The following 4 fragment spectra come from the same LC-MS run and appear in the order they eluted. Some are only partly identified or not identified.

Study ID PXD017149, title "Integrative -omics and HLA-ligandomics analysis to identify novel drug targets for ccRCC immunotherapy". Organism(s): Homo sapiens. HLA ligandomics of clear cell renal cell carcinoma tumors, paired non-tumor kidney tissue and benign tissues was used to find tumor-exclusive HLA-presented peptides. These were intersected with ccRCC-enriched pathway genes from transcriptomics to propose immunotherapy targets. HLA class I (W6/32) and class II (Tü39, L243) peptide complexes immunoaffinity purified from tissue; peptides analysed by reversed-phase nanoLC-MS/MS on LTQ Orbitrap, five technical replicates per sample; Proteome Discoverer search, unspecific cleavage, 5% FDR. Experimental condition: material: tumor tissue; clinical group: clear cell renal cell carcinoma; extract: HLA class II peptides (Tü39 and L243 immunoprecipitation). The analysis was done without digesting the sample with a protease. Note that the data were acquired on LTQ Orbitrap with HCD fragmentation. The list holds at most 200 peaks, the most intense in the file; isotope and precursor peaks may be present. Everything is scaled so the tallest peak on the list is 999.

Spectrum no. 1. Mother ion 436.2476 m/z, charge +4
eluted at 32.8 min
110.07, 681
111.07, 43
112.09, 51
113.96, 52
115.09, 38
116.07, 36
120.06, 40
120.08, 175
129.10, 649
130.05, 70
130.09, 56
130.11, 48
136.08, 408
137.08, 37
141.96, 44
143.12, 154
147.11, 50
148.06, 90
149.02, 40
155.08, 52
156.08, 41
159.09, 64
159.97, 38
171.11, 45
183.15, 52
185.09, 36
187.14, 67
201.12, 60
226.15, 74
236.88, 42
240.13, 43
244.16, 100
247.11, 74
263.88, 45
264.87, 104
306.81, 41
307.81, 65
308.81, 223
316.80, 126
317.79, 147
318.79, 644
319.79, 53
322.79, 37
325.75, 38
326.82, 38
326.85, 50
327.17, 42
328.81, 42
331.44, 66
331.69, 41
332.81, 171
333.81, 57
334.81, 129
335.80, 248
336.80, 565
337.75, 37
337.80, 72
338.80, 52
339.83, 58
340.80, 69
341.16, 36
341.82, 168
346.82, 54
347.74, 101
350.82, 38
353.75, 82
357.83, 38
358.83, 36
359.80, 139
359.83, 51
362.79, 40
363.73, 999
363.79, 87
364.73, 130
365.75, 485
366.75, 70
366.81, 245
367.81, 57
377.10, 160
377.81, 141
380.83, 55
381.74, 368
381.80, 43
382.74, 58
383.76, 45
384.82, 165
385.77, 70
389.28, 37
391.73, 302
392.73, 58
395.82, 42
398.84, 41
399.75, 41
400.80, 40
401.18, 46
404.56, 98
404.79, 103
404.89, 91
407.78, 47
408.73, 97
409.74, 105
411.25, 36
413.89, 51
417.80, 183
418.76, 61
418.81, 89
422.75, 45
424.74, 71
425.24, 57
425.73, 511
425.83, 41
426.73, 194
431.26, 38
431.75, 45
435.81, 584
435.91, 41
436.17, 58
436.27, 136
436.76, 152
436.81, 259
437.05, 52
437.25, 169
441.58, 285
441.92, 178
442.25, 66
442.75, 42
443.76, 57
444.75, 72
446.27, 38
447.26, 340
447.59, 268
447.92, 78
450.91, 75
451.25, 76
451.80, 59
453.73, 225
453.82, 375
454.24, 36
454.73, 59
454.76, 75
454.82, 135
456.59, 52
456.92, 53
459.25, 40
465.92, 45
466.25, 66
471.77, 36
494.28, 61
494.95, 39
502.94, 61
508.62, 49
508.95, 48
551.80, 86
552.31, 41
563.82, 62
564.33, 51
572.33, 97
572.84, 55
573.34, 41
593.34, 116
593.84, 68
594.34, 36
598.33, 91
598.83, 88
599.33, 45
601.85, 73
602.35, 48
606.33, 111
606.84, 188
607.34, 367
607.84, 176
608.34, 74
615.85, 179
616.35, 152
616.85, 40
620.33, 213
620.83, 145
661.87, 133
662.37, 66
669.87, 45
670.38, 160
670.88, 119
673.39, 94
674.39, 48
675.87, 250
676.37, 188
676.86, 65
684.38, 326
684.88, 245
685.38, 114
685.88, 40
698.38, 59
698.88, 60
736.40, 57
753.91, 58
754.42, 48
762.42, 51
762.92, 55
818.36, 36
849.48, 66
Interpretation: KPRSLRIYESHVGIS, favoured
Ion assignments: 110.07 imm(H), 136.08 imm(Y), 607.34 b10-NH3++, 684.38 b11++, 675.87 b11-NH3++, 684.88 b11++ isotope, 676.37 b11-NH3++ isotope, 606.84 b10-H2O++, 615.85 b10++, 607.84 b10-NH3++ isotope, 616.35 b10++ isotope, 685.38 b11++ 2nd isotope, 572.33 b9++, 608.34 b10-NH3++ 2nd isotope, 226.15 b2, 676.86 b11-NH3++ 2nd isotope, 563.82 b9-NH3++, 201.12 y2-H2O, 753.91 b13-NH3++, 572.84 b9++ isotope, 762.92 b13++ isotope, 456.92 b11+++ isotope, 456.59 b11+++, 762.42 b13++, 564.33 b9-NH3++ isotope, 112.09 imm(R-NH3), 508.62 b13+++, 754.42 b13-NH3++ isotope, 508.95 b13+++ isotope, 431.75 prec-H2O++++, 111.07 imm(H) isotope, 573.34 b9++ 2nd isotope, 685.88 b11++ 3rd isotope, 616.85 b10++ 2nd isotope, 137.08 imm(Y) isotope, 454.24 y12+++

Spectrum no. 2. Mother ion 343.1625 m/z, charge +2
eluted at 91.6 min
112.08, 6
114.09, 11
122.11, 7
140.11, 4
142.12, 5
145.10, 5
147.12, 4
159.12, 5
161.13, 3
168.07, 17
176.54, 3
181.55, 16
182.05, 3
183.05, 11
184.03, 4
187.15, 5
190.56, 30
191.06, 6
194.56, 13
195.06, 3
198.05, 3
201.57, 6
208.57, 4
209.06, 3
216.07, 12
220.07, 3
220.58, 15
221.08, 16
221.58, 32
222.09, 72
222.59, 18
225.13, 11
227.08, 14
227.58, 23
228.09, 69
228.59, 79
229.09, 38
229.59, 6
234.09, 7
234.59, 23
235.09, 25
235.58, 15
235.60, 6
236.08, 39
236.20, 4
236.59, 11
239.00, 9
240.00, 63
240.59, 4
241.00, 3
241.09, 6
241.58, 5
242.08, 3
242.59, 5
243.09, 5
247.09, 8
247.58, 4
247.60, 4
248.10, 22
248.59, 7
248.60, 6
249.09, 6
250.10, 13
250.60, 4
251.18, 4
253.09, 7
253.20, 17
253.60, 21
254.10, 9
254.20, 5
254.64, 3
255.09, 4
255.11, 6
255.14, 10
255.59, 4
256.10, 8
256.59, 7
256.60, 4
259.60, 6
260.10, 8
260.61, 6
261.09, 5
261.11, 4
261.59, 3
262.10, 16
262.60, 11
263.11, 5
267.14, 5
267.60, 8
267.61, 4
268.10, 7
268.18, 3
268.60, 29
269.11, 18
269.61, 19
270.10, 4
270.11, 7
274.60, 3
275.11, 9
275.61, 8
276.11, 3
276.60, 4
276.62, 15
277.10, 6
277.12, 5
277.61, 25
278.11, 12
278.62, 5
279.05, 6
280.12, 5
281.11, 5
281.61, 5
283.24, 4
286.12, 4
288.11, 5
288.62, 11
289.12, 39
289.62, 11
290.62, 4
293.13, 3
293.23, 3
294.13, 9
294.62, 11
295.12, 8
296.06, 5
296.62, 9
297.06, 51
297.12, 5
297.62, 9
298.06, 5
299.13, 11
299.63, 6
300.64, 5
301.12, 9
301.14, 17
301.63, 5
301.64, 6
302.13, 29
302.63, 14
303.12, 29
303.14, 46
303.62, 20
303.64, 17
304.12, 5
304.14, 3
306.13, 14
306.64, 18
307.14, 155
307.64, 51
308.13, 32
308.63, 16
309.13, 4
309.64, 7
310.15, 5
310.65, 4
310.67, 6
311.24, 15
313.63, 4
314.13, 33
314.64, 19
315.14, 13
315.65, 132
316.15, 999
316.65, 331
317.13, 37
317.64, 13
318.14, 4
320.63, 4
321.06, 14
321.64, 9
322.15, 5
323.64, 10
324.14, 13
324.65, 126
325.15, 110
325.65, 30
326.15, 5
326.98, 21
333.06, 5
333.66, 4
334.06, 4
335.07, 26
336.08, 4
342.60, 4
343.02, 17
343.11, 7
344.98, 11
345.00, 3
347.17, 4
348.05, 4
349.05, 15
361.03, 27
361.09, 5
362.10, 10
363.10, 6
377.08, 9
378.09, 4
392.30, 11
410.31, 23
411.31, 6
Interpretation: no confident match

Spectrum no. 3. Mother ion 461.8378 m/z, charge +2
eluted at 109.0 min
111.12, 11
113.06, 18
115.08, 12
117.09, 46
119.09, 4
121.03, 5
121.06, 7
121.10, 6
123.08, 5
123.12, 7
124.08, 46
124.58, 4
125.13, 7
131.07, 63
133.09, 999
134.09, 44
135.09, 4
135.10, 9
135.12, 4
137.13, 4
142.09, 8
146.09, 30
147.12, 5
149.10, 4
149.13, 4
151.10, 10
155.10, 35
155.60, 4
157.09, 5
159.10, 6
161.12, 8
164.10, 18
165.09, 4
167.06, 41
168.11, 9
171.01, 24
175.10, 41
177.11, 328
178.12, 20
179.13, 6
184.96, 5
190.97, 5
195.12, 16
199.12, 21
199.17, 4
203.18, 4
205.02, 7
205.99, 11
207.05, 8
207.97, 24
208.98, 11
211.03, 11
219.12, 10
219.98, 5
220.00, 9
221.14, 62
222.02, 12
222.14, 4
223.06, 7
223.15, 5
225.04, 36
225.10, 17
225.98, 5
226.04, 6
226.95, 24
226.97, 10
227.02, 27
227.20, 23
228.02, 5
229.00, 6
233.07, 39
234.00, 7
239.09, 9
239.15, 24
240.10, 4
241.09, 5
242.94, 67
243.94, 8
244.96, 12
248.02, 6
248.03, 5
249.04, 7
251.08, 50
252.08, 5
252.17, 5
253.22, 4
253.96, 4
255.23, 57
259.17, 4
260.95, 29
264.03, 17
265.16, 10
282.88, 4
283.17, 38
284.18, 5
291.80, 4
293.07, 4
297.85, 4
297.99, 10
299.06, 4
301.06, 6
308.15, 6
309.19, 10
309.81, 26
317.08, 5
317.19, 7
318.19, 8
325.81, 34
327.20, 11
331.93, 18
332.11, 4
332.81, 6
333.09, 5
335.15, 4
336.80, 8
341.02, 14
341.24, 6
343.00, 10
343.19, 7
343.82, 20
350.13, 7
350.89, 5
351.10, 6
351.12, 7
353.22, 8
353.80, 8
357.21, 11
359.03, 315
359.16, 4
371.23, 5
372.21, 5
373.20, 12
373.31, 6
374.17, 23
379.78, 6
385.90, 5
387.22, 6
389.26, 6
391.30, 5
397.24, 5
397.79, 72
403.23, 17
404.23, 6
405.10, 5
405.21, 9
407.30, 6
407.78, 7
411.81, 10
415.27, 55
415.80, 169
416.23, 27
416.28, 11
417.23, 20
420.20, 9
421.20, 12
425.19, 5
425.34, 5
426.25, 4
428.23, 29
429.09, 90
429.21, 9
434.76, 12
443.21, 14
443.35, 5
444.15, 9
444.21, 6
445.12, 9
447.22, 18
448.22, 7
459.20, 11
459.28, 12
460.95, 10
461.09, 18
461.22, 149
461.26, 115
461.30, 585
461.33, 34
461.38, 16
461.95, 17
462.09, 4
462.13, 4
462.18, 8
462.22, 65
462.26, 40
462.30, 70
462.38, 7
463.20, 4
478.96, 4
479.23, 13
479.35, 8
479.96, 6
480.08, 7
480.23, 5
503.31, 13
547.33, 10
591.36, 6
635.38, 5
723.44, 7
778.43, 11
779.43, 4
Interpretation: no reliable match

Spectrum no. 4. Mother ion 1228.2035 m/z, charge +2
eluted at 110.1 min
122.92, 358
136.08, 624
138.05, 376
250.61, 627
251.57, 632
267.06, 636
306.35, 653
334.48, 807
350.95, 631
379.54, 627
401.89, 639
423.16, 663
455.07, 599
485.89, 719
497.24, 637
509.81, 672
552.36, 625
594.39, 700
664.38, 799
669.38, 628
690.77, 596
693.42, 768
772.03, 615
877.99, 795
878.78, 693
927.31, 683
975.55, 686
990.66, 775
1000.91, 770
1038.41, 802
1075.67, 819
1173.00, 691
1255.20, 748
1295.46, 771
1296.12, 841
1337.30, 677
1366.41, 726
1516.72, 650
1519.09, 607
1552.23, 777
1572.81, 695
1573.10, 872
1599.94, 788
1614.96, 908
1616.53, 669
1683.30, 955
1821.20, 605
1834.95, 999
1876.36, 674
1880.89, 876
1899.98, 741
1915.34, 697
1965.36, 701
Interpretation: unassigned